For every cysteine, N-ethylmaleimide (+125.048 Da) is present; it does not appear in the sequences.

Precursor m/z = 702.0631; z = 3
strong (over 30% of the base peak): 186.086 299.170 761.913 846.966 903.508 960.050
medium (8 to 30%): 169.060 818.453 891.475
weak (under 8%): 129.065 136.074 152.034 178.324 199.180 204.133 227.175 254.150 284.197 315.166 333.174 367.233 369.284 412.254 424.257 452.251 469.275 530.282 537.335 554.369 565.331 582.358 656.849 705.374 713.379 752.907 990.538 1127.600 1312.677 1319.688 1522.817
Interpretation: GQILGLPIGQHVSVSATIEGK - 50%; else GQILGLPIGQHVSVSATLEGK - 50%
Mass alone cannot separate the I and L versions.
Marked peaks for the leading candidate: {"y15^2": 761.913, "y17^2": 846.966, "y18^2": 903.508, "b2": 186.086, "y19^2": 960.050, "b3": 299.170, "b2-NH3": 169.060, "y16^2": 818.453, "y9": 891.475, "y11": 1127.600, "y2": 204.133, "y13": 1312.677, "y13^2": 656.849, "internal ILG": 284.197, "y10": 990.538, "b4": 412.254, "y15-H2O^2": 752.907, "b6-NH3": 565.331, "y15": 1522.817, "y3": 333.174, "b6": 582.358, "internal IL-CO": 199.180, "y7": 705.374, "b5": 469.275, "y3-H2O": 315.166, "b5-NH3": 452.251, "y14^2": 713.379, "y5-NH3": 530.282, "internal IL": 227.175}

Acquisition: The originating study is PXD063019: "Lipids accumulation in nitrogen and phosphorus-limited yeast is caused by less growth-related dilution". Species in the dataset: Yarrowia lipolytica and Rhodotorula toruloides. The sample: strain: IFO0880; material: cells; method: label-free data-dependent acquisition, Orbitrap Fusion Lumos. Cleavage enzyme: trypsin. Peptide fragmentation: HCD.